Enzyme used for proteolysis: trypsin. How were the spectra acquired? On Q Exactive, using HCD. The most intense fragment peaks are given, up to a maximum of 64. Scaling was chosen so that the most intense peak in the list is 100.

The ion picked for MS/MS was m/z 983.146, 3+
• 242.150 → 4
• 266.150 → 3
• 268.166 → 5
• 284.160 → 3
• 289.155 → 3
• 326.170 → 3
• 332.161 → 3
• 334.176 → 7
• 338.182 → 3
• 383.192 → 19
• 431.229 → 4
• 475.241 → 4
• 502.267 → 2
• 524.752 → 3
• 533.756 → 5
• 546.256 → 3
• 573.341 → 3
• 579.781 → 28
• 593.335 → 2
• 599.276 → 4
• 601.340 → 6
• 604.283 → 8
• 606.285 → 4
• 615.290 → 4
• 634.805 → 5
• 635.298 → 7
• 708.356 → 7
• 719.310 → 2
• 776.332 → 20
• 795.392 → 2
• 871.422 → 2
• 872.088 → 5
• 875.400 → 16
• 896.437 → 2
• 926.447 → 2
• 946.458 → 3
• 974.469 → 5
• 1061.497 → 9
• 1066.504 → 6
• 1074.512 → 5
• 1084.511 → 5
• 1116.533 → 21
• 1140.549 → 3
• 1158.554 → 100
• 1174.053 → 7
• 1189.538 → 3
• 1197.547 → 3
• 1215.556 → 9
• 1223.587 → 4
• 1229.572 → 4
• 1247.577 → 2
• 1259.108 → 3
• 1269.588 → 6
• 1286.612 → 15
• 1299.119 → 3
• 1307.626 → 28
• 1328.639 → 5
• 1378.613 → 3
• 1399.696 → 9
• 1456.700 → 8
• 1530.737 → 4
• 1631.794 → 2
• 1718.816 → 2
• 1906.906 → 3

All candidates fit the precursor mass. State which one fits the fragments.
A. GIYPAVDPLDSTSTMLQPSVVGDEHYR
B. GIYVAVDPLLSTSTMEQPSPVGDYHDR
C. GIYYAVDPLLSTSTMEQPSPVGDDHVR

GIYPAVDPLDSTSTMLQPSVVGDEHYR, candidate A.

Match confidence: confident
Ion assignments: 338.182 [y2] | 475.241 [y3] | 604.283 [y4] | 719.310 [y5] | 776.332 [y6] | 875.400 [y7] | 974.469 [y8] | 1061.497 [y9] | 1158.554 [y10] | 579.781 [y10(2+)] | 1286.612 [y11] | 1399.696 [y12] | 1530.737 [y13] | 1631.794 [y14] | 1718.816 [y15] | 1906.906 [y17] | 1116.533 [y20(2+)] | 1174.053 [y21(2+)] | 1223.587 [y22(2+)] | 1259.108 [y23(2+)] | 1307.626 [y24(2+)] | 872.088 [y24(3+)] | 926.447 [y25(3+)] | 334.176 [b3] | 431.229 [b4] | 502.267 [b5] | 601.340 [b6] | 1140.549 [y10-H2O] | 1269.588 [y11-NH3] | 634.805 [y11-H2O(2+)] | 635.298 [y11-NH3(2+)] | 1299.119 [y24-NH3(2+)] | 573.341 [a6] | 242.150 [internal LQ] | 266.150 [internal PSV-H2O] | 268.166 [internal PAV] | 284.160 [internal PSV] | 326.170 [internal DPL] | 332.161 [internal YPA] | 383.192 [internal PAVD]